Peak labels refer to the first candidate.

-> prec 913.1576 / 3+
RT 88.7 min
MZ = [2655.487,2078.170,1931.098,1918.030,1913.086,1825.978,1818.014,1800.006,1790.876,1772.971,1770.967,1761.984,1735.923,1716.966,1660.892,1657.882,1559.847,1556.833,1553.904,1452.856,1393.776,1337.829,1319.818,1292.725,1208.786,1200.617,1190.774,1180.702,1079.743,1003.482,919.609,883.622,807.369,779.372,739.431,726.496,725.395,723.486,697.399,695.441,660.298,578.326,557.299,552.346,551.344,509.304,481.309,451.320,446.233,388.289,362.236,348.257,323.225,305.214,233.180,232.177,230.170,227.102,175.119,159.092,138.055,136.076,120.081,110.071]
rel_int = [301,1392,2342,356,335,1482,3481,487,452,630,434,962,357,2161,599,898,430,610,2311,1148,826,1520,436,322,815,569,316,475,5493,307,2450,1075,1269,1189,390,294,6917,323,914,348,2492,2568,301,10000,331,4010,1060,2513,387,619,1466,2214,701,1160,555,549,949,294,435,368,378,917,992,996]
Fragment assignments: 451.320 y1, 883.622 y2, 1079.743 y4, 1208.786 y5, 1337.829 y6, 1452.856 y7, 1553.904 y8, 1716.966 y9, 1818.014 y10, 1931.098 y11, 2078.170 y12, 362.236 b1, 509.304 b2, 660.298 b3, 807.369 b4, 1190.774 y5-H2O, 1319.818 y6-H2O, 1800.006 y10-H2O, 1913.086 y11-H2O, 1003.482 b6-H2O, 481.309 a2, 779.372 a4, 227.102 internal-EP, 120.081 imm. F, 136.076 imm. Y, 305.214 whole tag
Best match: [TMTpro]-GFC[Trioxidation]FITYTDEEPVK[TMTpro]K[TMTpro], probability 90%
Precursor error: +0.3 ppm; Intensity explained: 49%; Backbone bonds with an ion: 13 of 14; Organism: Rattus norvegicus; Precursor neutral mass: 2736.451 Da; Stretches of unproven order: P12-V13

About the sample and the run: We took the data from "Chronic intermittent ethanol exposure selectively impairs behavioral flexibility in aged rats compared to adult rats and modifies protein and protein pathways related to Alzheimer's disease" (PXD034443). The biological source of the sample is Rattus norvegicus. Cleaved with trypsin. Instrument: Q Exactive HF.